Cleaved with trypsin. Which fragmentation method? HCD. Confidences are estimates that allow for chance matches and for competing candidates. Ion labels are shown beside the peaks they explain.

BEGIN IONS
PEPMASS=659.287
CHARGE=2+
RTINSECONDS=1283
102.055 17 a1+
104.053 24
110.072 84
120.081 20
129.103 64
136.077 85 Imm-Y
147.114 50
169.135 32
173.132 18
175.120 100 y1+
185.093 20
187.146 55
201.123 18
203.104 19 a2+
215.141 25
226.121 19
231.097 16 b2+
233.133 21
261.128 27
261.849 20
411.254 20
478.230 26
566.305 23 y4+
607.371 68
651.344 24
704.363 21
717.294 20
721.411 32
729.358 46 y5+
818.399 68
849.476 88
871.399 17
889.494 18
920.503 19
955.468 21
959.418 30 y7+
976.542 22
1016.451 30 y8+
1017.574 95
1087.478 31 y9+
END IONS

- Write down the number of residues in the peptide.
  Number of residues: 11.

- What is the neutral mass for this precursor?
  The calculation (m/z − 1.00728) × 2 returns 1316.559 Da.

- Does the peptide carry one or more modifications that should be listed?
  Yes, this peptide has deamidation on N5.

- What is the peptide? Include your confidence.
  {"ETAGN[+0.9840]DYVYER": "95%"}

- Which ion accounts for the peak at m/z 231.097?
  m/z: 231.097 | Ion: b2+ | Description: the first 2 residues (ET), charge 1+